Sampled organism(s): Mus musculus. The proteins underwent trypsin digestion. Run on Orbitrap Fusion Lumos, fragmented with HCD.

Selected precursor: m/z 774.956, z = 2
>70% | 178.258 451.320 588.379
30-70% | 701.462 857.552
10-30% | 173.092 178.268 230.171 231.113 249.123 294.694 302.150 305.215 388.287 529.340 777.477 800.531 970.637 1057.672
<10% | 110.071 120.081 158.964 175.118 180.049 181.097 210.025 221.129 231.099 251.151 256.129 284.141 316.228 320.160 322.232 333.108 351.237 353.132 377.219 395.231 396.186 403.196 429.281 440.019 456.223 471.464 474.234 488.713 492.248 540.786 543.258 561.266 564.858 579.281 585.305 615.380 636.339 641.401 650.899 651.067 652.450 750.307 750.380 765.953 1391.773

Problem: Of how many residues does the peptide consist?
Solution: Residue count: 12.

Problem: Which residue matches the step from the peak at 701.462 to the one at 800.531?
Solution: gap=99.069; residue=valine (V); residue mass=99.068

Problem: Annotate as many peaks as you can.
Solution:
588.38	y2
451.32	y1
857.55	y5
701.46	y3
970.64	y6
305.22	whole tag
1057.67	y7
302.15	b3-H2O
800.53	y4
231.11	b2-H2O
249.12	b2
173.09	TA internal
529.34	y7^2+
615.38	y9^2+
120.08	imm(F)
403.20	b4-H2O
561.27	b6-H2O
564.86	y8^2+
650.90	y10^2+
765.95	precursor-H2O^2+
474.23	b5-H2O
221.13	a2
579.28	b6
320.16	b3
251.15	IH internal
110.07	imm(H)
492.25	b5

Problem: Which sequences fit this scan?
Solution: {"FTATASLGVIHK(tmtpro)": "near certain"}